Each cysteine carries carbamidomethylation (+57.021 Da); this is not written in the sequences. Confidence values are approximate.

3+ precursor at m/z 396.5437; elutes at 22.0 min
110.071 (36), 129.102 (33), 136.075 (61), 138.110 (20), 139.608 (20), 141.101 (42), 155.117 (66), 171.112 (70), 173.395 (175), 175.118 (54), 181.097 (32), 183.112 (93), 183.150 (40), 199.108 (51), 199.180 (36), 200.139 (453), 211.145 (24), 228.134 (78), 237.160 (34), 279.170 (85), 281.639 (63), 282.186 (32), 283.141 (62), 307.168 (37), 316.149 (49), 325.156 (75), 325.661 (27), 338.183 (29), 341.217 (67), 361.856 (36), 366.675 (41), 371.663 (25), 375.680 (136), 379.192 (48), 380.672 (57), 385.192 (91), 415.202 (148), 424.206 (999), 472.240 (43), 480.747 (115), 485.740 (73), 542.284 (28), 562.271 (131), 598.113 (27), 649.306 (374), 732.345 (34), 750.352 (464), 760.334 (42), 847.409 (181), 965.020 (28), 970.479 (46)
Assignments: H immonium at 110.07; Y immonium at 136.08; int PT-CO at 171.11; y1 at 175.12; int PT-H2O at 181.10; int LP-CO at 183.15; int PT at 199.11; a2 at 200.14; int LP at 211.15; b2 at 228.13; y4++ at 281.64; y7+++ at 283.14; y5-H2O++ at 316.15; y5++ at 325.16; y2 at 338.18; b3 at 341.22; y6-H2O++ at 366.68; y6++ at 375.68; y7-H2O++ at 415.20; y7++ at 424.21; y8-NH3++ at 472.24; y8++ at 480.75; y4 at 562.27; y5 at 649.31; y6-H2O at 732.35; y6 at 750.35; y7 at 847.41
Rank 1: NLLPTSHSYR (very strong, 99%)
Modifications: none
Intensity explained: 77%
Bond coverage: 7 of 9
Protein's organism: Ferrimicrobium acidiphilum
Measured neutral mass: 1186.609 Da
Peptide ends: one end was not made by the enzyme

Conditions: Sample: Ferrimicrobium acidiphilum DSM 19497. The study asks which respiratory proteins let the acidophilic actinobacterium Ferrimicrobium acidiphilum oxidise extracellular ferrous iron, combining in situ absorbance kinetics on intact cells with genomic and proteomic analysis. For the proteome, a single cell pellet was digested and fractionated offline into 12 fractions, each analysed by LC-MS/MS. Conditions of this sample: run type: fraction series; strain: DSM 19497; material: cells; fraction: basic reverse phase fraction 09. Enzyme: trypsin. Acquired on Orbitrap Fusion with HCD.